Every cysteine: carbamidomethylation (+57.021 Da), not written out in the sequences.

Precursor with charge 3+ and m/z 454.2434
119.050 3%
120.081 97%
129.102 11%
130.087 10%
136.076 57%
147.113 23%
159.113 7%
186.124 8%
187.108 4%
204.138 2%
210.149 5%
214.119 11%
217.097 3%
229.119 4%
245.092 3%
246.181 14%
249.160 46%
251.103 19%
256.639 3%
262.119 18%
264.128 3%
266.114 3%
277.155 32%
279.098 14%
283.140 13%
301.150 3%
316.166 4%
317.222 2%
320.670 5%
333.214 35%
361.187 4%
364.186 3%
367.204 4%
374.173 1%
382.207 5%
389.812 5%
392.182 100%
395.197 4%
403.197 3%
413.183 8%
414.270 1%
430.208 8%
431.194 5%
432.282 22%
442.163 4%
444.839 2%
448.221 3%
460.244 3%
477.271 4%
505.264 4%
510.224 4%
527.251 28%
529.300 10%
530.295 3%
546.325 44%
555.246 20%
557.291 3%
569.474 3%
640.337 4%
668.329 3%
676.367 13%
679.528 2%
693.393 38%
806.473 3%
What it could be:
* YIDYIFNVSVK (prob. 99%)
Theoretical neutral mass: 1359.7075 Da
Source protein: Probable E3 ubiquitin-protein ligase HERC6 (HERC6, Q8IVU3)
Location: 859-869
Species: Homo sapiens
Precursor neutral mass: 1359.708 Da
Order not shown by the fragments: Y1-I2
What each peak is: 120.08 immonium F | 129.10 y1-H2O | 130.09 y1-NH3 | 136.08 immonium Y | 147.11 y1 | 159.11 int VS-CO | 186.12 int NV-CO | 187.11 int VS | 214.12 int NV | 229.12 int ID | 246.18 y2 | 249.16 a2 | 251.10 int DY-CO | 262.12 int FN | 277.16 b2 | 279.10 int DY | 283.14 int NVS-H2O | 301.15 int NVS | 333.21 y3 | 361.19 int FNV | 364.19 a3 | 374.17 b3-H2O | 392.18 b3 | 414.27 y4-H2O | 432.28 y4 | 448.22 int FNVS | 505.26 int IDYI | 527.25 a4 | 529.30 y5-NH3 | 546.33 y5 | 555.25 b4 | 640.34 a5 | 668.33 b5 | 676.37 y6-NH3 | 693.39 y6 | 806.47 y7

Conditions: Organism(s): Homo sapiens. Proteins were digested with trypsin. Ions fragmented via HCD.